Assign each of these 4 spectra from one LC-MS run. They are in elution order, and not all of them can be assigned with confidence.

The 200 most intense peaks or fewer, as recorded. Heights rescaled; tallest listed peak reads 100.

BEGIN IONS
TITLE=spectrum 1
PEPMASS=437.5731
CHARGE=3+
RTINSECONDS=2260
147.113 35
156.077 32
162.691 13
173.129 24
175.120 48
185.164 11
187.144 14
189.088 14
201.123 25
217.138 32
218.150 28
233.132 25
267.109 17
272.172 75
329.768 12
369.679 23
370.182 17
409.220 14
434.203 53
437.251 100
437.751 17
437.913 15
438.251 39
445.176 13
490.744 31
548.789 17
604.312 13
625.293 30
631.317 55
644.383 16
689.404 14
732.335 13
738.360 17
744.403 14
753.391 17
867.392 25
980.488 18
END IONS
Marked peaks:
| m/z | ion |
|---|---|
| 147.113 | y1 |
| 218.150 | y2 |
| 409.220 | y7++ |
| 201.123 | b2 |
| 738.360 | b6 |
| 369.679 | b6++ |
| 867.392 | b7 |
| 434.203 | b7++ |
| 980.488 | b8 |
| 490.744 | b8++ |
| 173.129 | a2 |
| 370.182 | b6++ M+1 |
What it could be:
1. SIRHEDELLAK: 99%
Molecular formula: C56H95N17O19
Calculated mass: 1309.6990 Da

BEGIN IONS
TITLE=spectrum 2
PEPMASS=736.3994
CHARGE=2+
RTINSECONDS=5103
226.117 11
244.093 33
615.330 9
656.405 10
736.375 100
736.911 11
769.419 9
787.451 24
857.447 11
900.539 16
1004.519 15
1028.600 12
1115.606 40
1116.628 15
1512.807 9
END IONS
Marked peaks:
| m/z | ion |
|---|---|
| 656.405 | y6 |
| 787.451 | y7 |
| 900.539 | y8 |
| 1028.600 | y9 |
| 1115.606 | y10 |
| 244.093 | b3 |
What it could be:
1. GDALSQLMNGPIKK: 90%
Molecular formula: C63H110N18O20S
Calculated mass: 1470.7864 Da

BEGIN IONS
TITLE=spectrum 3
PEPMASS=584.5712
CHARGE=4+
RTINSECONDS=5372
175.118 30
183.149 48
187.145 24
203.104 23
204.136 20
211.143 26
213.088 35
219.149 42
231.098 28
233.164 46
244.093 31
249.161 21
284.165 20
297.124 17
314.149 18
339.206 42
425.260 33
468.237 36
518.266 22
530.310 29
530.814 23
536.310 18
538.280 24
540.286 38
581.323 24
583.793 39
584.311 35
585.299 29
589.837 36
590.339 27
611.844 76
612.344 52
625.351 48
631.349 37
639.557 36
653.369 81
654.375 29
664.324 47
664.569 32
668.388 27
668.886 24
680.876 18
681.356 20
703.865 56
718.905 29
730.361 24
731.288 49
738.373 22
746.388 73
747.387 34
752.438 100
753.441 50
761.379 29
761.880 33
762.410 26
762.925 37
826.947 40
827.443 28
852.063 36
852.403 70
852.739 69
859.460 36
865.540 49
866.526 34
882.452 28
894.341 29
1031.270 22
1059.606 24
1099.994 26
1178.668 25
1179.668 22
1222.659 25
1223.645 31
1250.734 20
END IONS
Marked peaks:
| m/z | ion |
|---|---|
| 1059.606 | y9 |
| 530.310 | y9++ |
| 1222.659 | y10 |
| 611.844 | y10++ |
| 668.388 | y11++ |
| 718.905 | y12++ |
| 762.410 | y13++ |
| 826.947 | y14++ |
| 231.098 | b2 |
| 882.452 | y15-NH3++ |
| 213.088 | b2-H2O |
| 536.310 | b5-H2O |
| 203.104 | a2 |
| 530.814 | y9++ M+1 |
| 612.344 | y10++ M+1 |
| 668.886 | y11++ M+1 |
| 827.443 | y14++ M+1 |
What it could be:
1. ETIPLQESTLYTEDRLGLKK picked at isotope +1: 90%
Molecular formula: C103H172N26O35
Calculated mass: 2333.2478 Da

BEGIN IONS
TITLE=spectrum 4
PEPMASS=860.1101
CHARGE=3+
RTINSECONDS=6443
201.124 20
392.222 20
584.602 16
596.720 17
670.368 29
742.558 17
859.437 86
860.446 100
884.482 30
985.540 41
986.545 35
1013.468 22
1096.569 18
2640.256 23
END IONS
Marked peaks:
| m/z | ion |
|---|---|
| 670.368 | y6 |
| 392.222 | y7++ |
| 884.482 | y8 |
| 985.540 | y9 |
| 201.124 | int. LS |
| 986.545 | y9 M+1 |
What it could be:
1. KLWSQEMLDQGYITTLSGHTLR picked at isotope +1: 60%

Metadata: Biological source: Mus musculus. Proteolysis was carried out with trypsin. Instrument: Orbitrap Exploris 480; fragmentation: HCD.